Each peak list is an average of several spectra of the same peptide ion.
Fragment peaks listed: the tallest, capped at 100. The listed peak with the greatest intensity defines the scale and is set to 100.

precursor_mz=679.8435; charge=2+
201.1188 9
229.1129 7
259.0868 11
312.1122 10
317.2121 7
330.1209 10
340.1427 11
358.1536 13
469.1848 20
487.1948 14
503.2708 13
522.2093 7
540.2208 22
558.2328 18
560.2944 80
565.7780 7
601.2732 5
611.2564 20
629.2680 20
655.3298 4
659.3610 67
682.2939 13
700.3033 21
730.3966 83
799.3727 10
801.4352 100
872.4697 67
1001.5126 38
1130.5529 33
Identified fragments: 317.2121 y3, 503.2708 y5, 560.2944 y6, 659.3610 y7, 730.3966 y8, 801.4352 y9, 872.4697 y10, 1001.5126 y11, 1130.5529 y12, 565.7780 y12++, 229.1129 b2, 358.1536 b3, 487.1948 b4, 558.2328 b5, 629.2680 b6, 700.3033 b7, 799.3727 b8, 340.1427 b3-H2O, 469.1848 b4-H2O, 540.2208 b5-H2O, 611.2564 b6-H2O, 682.2939 b7-H2O, 201.1188 a2, 601.2732 a6, 259.0868 int. EE, 312.1122 int. EEA-H2O, 330.1209 int. EEA
Top candidate: EVEEAAAVGGEAVK
Probability correct: 99%
Alternatives: none in contention
Mods: none | Chemical formula: C57H95N15O23 | Calculated monoisotopic mass: 1357.6725 Da | Explained intensity: 99%

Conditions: Sampled organism(s): Zea mays. The technique used to fragment the peptides was CID.